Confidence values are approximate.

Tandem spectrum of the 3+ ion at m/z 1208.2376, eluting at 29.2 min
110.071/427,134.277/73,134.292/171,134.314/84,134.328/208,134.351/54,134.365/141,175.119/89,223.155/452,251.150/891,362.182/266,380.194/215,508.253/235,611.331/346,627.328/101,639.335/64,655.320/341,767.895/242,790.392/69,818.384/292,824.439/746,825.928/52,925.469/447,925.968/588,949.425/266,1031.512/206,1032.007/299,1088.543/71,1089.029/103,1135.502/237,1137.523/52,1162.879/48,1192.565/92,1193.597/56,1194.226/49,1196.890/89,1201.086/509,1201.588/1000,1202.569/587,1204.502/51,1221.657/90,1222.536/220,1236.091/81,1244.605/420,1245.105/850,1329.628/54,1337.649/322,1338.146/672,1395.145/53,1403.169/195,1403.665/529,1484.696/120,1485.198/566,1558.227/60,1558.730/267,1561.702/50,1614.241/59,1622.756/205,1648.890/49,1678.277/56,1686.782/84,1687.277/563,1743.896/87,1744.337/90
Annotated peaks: 175.119: y1, 639.335: y5, 1221.657: y10, 611.331: y10++, 767.895: y13++, 824.439: y14++, 925.469: y16++, 1031.512: y18++, 1201.086: y21++, 1244.605: y22++, 1337.649: y23++, 1403.169: y24++, 1484.696: y25++, 1558.227: y26++, 1686.782: y28++, 251.150: b2, 380.194: b3, 508.253: b4, 655.320: b5, 818.384: b6, 949.425: b7, 1135.502: b8, 1222.536: b9, 1561.702: b12, 1192.565: y21-NH3++, 1236.091: y22-NH3++, 1678.277: y28-NH3++, 362.182: b3-H2O, 223.155: a2, 627.328: a5, 790.392: a6, 1202.569: precursor-NH3+++, 110.071: immonium H, 925.968: y16++ iso1, 1032.007: y18++ iso1, 1201.588: y21++ iso1, 1245.105: y22++ iso1, 1338.146: y23++ iso1, 1403.665: y24++ iso1
First choice: HLEQFYMWSPQNPDSDIPTDRQNAIHNNVR (confident, 99%)
Mods: none; Elemental formula: C157H232N48O50S; Monoisotopic mass: 3621.6808 Da; Bond coverage: 15 of 29; From protein: TonB-dependent receptor plug (Celly_2491, F0RI27); Location: 912-941; Species: Cellulophaga lytica

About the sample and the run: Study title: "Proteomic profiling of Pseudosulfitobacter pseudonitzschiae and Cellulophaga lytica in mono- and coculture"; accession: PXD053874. Species in the dataset: Cellulophaga lytica and Pseudosulfitobacter pseudonitzschiae. The protease used was trypsin. The spectra come from Orbitrap Exploris 480, and fragmentation was by HCD.